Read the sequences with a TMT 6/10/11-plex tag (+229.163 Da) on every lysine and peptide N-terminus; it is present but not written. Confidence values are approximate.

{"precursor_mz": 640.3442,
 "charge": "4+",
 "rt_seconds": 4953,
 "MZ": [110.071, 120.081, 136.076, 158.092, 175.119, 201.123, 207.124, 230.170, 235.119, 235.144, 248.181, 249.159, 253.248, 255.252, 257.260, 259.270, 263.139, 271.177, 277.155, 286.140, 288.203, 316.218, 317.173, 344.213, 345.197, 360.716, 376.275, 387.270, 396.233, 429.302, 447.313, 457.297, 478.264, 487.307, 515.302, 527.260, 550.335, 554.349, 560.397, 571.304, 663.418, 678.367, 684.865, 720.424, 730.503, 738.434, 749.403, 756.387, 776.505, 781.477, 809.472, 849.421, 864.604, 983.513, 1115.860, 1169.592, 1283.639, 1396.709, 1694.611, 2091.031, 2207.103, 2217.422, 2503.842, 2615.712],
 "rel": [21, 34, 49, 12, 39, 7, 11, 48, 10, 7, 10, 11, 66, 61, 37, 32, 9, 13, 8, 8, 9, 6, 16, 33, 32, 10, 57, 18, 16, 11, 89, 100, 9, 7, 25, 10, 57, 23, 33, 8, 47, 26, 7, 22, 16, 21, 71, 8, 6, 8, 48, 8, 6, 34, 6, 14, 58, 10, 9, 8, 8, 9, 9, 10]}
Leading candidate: N[+0.9840]GIYAPHWNINANSLLYVIR
P(correct): 85%
Other possibilities: other (confidence 15%)
Mods: deamidation on N1 | Mass error: -6.5 ppm | Bond coverage: 14 of 19 | Neutral mass: 2557.348 Da | Order taken from the database: G2-I3, P6-H7, N11-S14
Peak labels: imm H 110.071 | imm Y 136.076 | y1-NH3 158.092 | y1 175.119 | tag ion 230.170 | y2-NH3 271.177 | y2 288.203 | b1 345.197 | y3 387.270 | a3 487.307 | b3 515.302 | y4 550.335 | y5 663.418 | b4 678.367 | b5 749.403 | y6 776.505 | b7 983.513 | b8 1169.592 | b9 1283.639 | b10 1396.709

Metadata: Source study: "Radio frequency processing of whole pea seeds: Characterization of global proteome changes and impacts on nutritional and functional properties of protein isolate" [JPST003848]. Sample from Lathyrus oleraceus subsp. oleraceus. The digesting enzyme was trypsin. Tandem mass spectra were obtained on Q Exactive.